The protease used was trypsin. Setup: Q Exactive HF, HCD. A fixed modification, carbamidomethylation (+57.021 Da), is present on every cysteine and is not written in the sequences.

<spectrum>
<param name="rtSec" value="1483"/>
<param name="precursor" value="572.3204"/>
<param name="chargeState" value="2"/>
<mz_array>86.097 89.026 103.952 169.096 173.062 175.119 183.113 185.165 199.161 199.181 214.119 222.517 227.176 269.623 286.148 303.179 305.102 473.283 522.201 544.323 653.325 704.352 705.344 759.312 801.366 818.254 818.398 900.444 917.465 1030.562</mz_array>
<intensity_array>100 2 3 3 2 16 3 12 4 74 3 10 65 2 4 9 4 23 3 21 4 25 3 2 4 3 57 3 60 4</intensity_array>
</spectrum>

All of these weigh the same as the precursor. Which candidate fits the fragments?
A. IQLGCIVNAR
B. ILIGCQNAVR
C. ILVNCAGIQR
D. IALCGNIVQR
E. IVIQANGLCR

Select C (ILVNCAGIQR). The number of matched b and y ions is 2 for A, 4 for B, 9 for C, 3 for D and 3 for E.

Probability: 99%
Annotated peaks:
175.12	y1
303.18	y2
473.28	y4
544.32	y5
704.35	y6
818.40	y7
917.47	y8
1030.56	y9
227.18	b2
286.15	y2-17
801.37	y7-17
900.44	y8-17
199.18	a2
214.12	VN internal
86.10	imm L/I